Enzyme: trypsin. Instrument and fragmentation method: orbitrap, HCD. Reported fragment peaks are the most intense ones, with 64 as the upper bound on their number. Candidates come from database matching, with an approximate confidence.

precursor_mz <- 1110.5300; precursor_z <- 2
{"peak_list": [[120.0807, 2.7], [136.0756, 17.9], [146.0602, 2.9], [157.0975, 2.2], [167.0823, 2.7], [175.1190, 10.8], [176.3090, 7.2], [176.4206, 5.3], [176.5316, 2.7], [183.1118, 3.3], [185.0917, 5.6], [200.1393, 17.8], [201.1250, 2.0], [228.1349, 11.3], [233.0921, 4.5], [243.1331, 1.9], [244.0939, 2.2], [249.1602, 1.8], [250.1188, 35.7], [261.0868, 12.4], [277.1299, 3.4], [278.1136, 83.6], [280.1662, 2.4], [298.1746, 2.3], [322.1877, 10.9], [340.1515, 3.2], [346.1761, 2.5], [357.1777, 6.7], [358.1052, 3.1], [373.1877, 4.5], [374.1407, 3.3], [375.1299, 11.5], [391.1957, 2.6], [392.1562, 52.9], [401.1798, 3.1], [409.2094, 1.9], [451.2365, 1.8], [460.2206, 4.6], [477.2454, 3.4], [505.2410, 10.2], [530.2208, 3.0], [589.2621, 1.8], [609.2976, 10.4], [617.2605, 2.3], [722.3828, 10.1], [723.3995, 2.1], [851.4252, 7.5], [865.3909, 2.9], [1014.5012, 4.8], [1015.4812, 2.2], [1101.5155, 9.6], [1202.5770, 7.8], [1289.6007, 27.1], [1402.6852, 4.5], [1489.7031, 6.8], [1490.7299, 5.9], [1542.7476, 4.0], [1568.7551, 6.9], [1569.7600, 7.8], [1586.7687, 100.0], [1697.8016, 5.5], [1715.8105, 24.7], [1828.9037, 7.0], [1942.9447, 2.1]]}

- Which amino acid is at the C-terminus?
  It is arginine (R).

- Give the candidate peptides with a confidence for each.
    NYNIEPSISTSYEIGTEFR - high, 99%

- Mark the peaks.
  120.0807 F immonium | 136.0756 Y immonium | 157.0975 int. PS-CO | 167.0823 int. PS-H2O | 175.1190 y1 | 183.1118 int. SI-H2O | 185.0917 int. PS | 200.1393 int. NI-CO | 201.1250 int. SI | 228.1349 int. NI | 243.1331 int. IE | 250.1188 a2 | 261.0868 b2-NH3 | 278.1136 b2 | 280.1662 int. PSI-H2O | 298.1746 int. PSI | 322.1877 y2 | 357.1777 int. NIE | 375.1299 b3-NH3 | 391.1957 int. YNI | 392.1562 b3 | 477.2454 a4 | 505.2410 b4 | 609.2976 y5 | 617.2605 b5-NH3 | 722.3828 y6 | 851.4252 y7 | 1101.5155 y9 | 1202.5770 y10 | 1289.6007 y11 | 1402.6852 y12 | 1568.7551 y14-H2O | 1569.7600 y14-H2O 13C | 1586.7687 y14 | 1697.8016 y15-H2O | 1715.8105 y15 | 1828.9037 y16 | 1942.9447 y17

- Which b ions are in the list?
  b2, b3 and b4.

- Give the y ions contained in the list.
  y1, y2, y5, y6, y7, y9, y10, y11, y12, y14, y15, y16 and y17.